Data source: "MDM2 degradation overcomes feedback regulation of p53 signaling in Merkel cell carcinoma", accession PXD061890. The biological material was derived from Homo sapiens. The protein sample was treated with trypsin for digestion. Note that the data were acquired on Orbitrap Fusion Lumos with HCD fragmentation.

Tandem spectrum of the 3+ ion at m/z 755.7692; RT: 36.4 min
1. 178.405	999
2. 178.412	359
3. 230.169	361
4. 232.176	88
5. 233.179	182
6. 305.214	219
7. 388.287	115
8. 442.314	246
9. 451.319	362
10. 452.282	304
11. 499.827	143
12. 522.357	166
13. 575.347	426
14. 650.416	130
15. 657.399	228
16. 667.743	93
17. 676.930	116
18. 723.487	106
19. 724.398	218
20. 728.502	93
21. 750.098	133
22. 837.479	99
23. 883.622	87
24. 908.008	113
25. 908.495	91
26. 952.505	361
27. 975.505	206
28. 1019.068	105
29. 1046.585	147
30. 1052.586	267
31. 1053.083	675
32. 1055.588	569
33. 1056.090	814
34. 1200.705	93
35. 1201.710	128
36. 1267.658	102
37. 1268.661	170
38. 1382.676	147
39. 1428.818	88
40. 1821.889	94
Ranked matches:
1. (+304.21)-FGTNIDLSDDK(+304.21)K(+304.21) - 0.99
Theoretical neutral mass: 2264.2834 Da | Error: +1.0 ppm | Share of listed intensity explained: 31% | Bonds covered: 8 of 11 | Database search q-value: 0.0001 | Protein: Lysine-specific demethylase 6A (KDM6A, O15550) | Residues: 1084-1095 | Species: Homo sapiens | Neutral mass: 2264.286 Da | Order not shown by the fragments: G2-N4, S8-D9
Labelled peaks:
451.319  y1
952.505  b6
452.282  b1
442.314  y2(2+)
657.399  y6(2+)
305.214  cleaved tag
724.398  b4
1382.676  b10
499.827  y3(2+)
750.098  prec-NH3(3+)
1201.710  y5+i
1267.658  b9
837.479  b5
1200.705  y5
1428.818  y7
883.622  y2